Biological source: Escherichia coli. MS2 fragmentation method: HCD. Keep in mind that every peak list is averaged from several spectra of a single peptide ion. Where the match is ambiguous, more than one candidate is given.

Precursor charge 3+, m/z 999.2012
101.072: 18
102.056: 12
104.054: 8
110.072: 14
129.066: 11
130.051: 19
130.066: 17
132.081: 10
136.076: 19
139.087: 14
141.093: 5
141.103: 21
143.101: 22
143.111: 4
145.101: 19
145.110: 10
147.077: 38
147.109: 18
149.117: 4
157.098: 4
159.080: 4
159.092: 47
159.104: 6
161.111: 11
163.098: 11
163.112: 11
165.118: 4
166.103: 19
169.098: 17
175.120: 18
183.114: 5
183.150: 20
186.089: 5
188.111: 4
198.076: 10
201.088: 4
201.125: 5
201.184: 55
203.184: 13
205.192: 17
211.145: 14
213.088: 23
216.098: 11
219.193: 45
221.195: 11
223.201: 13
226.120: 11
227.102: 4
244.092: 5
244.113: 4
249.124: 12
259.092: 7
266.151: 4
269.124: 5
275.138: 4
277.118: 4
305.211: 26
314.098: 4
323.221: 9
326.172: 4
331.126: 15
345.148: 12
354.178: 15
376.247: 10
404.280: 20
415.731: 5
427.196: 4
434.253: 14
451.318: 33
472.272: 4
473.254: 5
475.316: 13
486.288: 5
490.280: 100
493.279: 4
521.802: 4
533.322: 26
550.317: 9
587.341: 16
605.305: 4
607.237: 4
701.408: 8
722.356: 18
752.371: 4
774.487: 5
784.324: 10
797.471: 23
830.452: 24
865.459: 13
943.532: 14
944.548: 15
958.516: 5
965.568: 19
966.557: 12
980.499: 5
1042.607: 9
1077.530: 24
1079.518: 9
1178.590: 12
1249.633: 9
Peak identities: 147.077: y1 +Q, 275.138: y3 +GA, 434.253: b1 +[iTRAQ8plex]-E, 533.322: b2 +V, 830.452: b5 +PEA, 943.532: b6 +I, 1042.607: b7 +V, 129.066: y1-H2O, 130.051: y1-NH3, 201.088: y2-NH3, 101.072: immonium Q, 102.056: immonium E, 305.211: tag ion, 944.548: b6+i
Putative IDs:
- [iTRAQ8plex]-EVPEAIVGAGTVLNPQQLAEVTEAGAQ (prob. 0.90)
Mods: an iTRAQ 8-plex tag on the N-terminus
Chemical formula: C123[13C]7H215N34[15N]O45
Theoretical neutral mass: 2994.5816 Da
Bonds covered: 7 of 26
Protein's organism: Escherichia coli